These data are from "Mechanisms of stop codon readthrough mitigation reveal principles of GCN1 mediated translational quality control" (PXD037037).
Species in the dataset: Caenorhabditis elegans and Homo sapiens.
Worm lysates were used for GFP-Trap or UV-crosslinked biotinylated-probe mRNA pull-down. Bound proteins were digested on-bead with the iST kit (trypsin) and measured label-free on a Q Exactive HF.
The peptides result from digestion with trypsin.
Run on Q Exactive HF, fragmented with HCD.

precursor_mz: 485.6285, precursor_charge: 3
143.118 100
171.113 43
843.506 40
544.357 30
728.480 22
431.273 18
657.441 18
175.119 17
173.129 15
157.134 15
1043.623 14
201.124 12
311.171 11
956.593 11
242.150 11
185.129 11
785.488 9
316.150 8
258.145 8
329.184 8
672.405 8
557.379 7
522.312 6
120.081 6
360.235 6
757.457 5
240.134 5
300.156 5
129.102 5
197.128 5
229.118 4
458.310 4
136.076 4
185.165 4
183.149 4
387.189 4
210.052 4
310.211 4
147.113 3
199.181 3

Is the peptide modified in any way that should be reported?
Yes, specifically carbamidomethylation on K13.

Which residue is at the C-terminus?
Arginine, written R.

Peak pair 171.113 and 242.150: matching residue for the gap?
Observed 71.037, residue mass 71.037, matched to alanine (A).

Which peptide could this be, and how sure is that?
#1 AVAGLSLDAILAK(cam)R (confidence 0.90)

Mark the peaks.
175.12  y1
360.24  y2
431.27  y3
544.36  y4
657.44  y5
728.48  y6
843.51  y7
956.59  y8
1043.62  y9
522.31  y9^2
171.11  b2
242.15  b3
143.12  a2
157.13  int AI-CO
173.13  int LS-CO
185.13  int AI
201.12  int LS
229.12  int LD
240.13  int GLS-H2O
258.15  int GLS
300.16  int LDA
316.15  int SLD
329.18  int AGLS
387.19  int SLDA